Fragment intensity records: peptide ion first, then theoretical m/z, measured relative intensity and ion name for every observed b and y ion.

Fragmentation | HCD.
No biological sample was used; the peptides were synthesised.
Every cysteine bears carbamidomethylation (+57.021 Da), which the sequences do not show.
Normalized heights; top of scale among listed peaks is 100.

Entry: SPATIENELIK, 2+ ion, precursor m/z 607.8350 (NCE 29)
peak(147.11, 24) = y1
peak(185.09, 51) = b2
peak(256.13, 43) = b3
peak(260.20, 15) = y2
peak(357.18, 30) = b4
peak(373.28, 8) = y3
peak(429.75, 3) = y7^2
peak(470.26, 6) = b5
peak(502.32, 5) = y4
peak(515.79, 3) = y9^2
peak(564.32, 78) = y10^2
peak(616.37, 21) = y5
peak(745.41, 78) = y6
peak(842.39, 9) = b8
peak(858.49, 82) = y7
peak(955.47, 8) = b9
peak(959.54, 100) = y8
peak(1030.58, 94) = y9
peak(1068.56, 3) = b10

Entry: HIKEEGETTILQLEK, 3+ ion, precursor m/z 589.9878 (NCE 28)
peak(147.11, 23) = y1
peak(251.15, 22) = b2
peak(276.16, 14) = y2
peak(319.17, 4) = b5^2
peak(389.24, 21) = y3
peak(412.20, 29) = b7^2
peak(422.76, 3) = y7^2
peak(462.72, 25) = b8^2
peak(513.25, 35) = b9^2
peak(517.30, 33) = y4
peak(569.79, 15) = b10^2
peak(626.33, 4) = b11^2
peak(630.38, 100) = y5
peak(637.33, 8) = b5
peak(690.36, 13) = b12^2
peak(743.47, 61) = y6
peak(759.41, 15) = y13^2
peak(811.43, 4) = b14^2
peak(815.95, 11) = y14^2
peak(823.39, 21) = b7
peak(844.51, 54) = y7
peak(924.44, 5) = b8
peak(945.56, 31) = y8
peak(1025.49, 9) = b9
peak(1074.60, 4) = y9

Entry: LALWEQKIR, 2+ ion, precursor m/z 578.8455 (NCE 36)
peak(175.12, 19) = y1
peak(185.13, 46) = b2
peak(288.20, 9) = y2
peak(298.21, 7) = b3
peak(416.30, 9) = y3
peak(430.24, 24) = y6^2
peak(484.29, 2) = b4
peak(486.78, 14) = y7^2
peak(522.30, 10) = y8^2
peak(544.36, 38) = y4
peak(613.33, 2) = b5
peak(673.40, 82) = y5
peak(859.48, 100) = y6
peak(869.49, 1) = b7
peak(972.56, 39) = y7
peak(1043.60, 15) = y8

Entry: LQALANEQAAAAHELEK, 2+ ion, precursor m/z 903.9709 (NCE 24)
peak(242.15, 46) = b2
peak(276.16, 8) = y2
peak(313.19, 85) = b3
peak(389.24, 15) = y3
peak(426.27, 23) = b4
peak(497.31, 23) = b5
peak(518.28, 23) = y4
peak(655.34, 38) = y5
peak(691.34, 15) = y13^2
peak(726.38, 31) = y6
peak(740.39, 15) = b7
peak(747.88, 46) = y14^2
peak(783.40, 100) = y15^2
peak(797.42, 38) = y7
peak(830.92, 23) = b16^2
peak(847.43, 15) = y16^2
peak(868.45, 54) = y8
peak(939.49, 62) = y9
peak(1010.53, 8) = b10
peak(1067.55, 38) = y10
peak(1081.56, 8) = b11
peak(1196.59, 31) = y11
peak(1310.63, 77) = y12
peak(1381.67, 77) = y13
peak(1418.70, 15) = b14
peak(1494.75, 15) = y14
peak(1565.79, 31) = y15

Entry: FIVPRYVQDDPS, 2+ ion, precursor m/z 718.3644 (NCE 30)
peak(106.05, 2) = y1
peak(203.10, 100) = y2
peak(261.16, 58) = b2
peak(318.13, 7) = y3
peak(360.23, 6) = b3
peak(613.38, 4) = b5
peak(776.45, 1) = b6
peak(875.51, 3) = b7
peak(1003.57, 8) = b8
peak(1076.50, 46) = y9
peak(1118.60, 10) = b9
peak(1175.57, 16) = y10
peak(1233.63, 74) = b10

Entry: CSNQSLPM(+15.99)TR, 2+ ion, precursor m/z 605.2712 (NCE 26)
peak(175.12, 3) = y1
peak(248.07, 15) = b2
peak(276.17, 3) = y2
peak(362.11, 9) = b3
peak(423.20, 3) = y3
peak(424.72, 1) = y7^2
peak(481.74, 3) = y8^2
peak(490.17, 15) = b4
peak(520.25, 100) = y4
peak(525.26, 1) = y9^2
peak(577.20, 6) = b5
peak(633.34, 22) = y5
peak(690.29, 9) = b6
peak(720.37, 42) = y6
peak(848.43, 17) = y7
peak(962.47, 16) = y8
peak(1049.50, 4) = y9

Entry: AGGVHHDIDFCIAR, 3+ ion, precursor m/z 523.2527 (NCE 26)
peak(129.07, 9) = b2
peak(175.12, 7) = y1
peak(186.09, 5) = b3
peak(246.16, 16) = y2
peak(260.14, 10) = y4^2
peak(280.14, 2) = b6^2
peak(285.16, 2) = b4
peak(333.67, 21) = y5^2
peak(337.65, 31) = b7^2
peak(359.24, 35) = y3
peak(391.19, 3) = y6^2
peak(394.20, 28) = b8^2
peak(422.21, 4) = b5
peak(447.73, 2) = y7^2
peak(451.71, 100) = b9^2
peak(519.27, 69) = y4
peak(525.24, 23) = b10^2
peak(559.27, 5) = b6
peak(573.77, 12) = y9^2
peak(605.26, 14) = b11^2
peak(642.30, 33) = y10^2
peak(661.80, 2) = b12^2
peak(666.34, 53) = y5
peak(674.30, 28) = b7
peak(691.84, 4) = y11^2
peak(697.32, 1) = b13^2
peak(720.35, 39) = y12^2
peak(748.86, 62) = y13^2
peak(781.37, 65) = y6
peak(787.38, 8) = b8
peak(894.45, 6) = y7
peak(902.41, 26) = b9
peak(1009.48, 6) = y8
peak(1049.48, 9) = b10
peak(1146.54, 3) = y9
peak(1209.51, 1) = b11

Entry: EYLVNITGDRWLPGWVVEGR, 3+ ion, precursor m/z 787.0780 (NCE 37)
peak(175.12, 27) = y1
peak(232.14, 43) = y2
peak(293.11, 68) = b2
peak(361.18, 10) = y3
peak(406.20, 23) = b3
peak(460.25, 17) = y4
peak(559.32, 15) = y5
peak(677.87, 39) = y11^2
peak(745.40, 12) = y6
peak(763.90, 25) = y13^2
peak(802.42, 23) = y7
peak(814.42, 49) = y14^2
peak(870.96, 28) = y15^2
peak(890.46, 7) = b8
peak(899.47, 100) = y8
peak(927.98, 85) = y16^2
peak(977.52, 69) = y17^2
peak(1012.56, 12) = y9
peak(1034.06, 26) = y18^2
peak(1198.64, 8) = y10

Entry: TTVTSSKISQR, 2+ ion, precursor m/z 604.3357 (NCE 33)
peak(175.12, 2) = y1
peak(203.10, 30) = b2
peak(302.17, 6) = b3
peak(359.71, 3) = y6^2
peak(390.21, 16) = y3
peak(403.23, 11) = y7^2
peak(453.75, 36) = y8^2
peak(503.29, 61) = y4
peak(553.81, 19) = y10^2
peak(631.39, 12) = y5
peak(718.42, 25) = y6
peak(805.45, 58) = y7
peak(818.46, 3) = b8
peak(906.50, 100) = y8
peak(1005.57, 42) = y9